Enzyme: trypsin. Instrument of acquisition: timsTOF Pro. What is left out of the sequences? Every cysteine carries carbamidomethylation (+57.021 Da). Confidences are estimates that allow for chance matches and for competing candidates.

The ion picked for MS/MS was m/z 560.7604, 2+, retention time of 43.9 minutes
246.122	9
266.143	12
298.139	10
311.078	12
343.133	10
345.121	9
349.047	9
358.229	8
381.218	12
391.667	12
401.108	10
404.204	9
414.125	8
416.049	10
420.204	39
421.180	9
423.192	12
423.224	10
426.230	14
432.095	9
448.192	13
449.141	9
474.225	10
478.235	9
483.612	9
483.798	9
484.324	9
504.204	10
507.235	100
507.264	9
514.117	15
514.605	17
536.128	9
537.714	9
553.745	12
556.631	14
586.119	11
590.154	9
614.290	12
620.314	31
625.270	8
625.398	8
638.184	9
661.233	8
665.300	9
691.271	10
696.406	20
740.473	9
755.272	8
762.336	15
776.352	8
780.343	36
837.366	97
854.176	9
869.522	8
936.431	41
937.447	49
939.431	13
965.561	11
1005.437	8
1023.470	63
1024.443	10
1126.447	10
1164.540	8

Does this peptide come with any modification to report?
None.

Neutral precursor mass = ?
1119.506 Da, from (m/z − 1.00728) × 2.

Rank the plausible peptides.
PSVGCISGSEK
Reliability: 0.99

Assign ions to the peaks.
b3-H2O: 266.143
y4: 420.204
y5: 507.235
b6: 614.290
y6: 620.314
y7-H2O: 762.336
y7: 780.343
y8: 837.366
y9: 936.431
y10: 1023.470